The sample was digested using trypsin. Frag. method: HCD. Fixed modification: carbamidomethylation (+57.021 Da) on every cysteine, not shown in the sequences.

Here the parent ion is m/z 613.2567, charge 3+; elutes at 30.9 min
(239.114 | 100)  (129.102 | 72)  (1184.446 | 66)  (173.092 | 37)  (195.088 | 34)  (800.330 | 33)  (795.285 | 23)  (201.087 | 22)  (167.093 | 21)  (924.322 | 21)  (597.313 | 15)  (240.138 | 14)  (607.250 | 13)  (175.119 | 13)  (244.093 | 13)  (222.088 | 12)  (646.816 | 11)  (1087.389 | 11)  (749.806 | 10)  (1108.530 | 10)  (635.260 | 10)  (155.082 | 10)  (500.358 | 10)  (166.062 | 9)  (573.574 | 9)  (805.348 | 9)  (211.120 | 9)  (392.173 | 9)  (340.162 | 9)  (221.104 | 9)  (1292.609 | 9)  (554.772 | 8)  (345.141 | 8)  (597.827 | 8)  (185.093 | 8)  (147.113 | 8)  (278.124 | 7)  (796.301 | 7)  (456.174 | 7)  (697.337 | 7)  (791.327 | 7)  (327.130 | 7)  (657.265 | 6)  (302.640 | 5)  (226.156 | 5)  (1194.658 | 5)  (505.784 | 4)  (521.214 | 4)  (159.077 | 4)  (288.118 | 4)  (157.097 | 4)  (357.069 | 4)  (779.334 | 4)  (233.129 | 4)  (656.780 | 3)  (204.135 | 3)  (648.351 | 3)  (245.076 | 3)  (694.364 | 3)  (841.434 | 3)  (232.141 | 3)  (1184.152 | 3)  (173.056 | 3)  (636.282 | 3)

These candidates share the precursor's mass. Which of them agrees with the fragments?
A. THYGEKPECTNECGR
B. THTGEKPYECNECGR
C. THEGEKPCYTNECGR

B (THTGEKPYECNECGR). Matched b and y ions: 7 for A, 14 for B and 7 for C.

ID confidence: firm
Fragment ions: 175.119 -> y1, 232.141 -> y2, 392.173 -> y3, 521.214 -> y4, 635.260 -> y5, 795.285 -> y6, 924.322 -> y7, 1087.389 -> y8, 1184.446 -> y9, 656.780 -> y10 2+, 749.806 -> y12 2+, 800.330 -> y13 2+, 239.114 -> b2, 340.162 -> b3, 791.327 -> y13-H2O 2+, 221.104 -> b2-H2O, 211.120 -> a2, 607.250 -> precursor-H2O 3+, 159.077 -> int(TG), 226.156 -> int(KP), 244.093 -> int(NE), 288.118 -> int(TGE)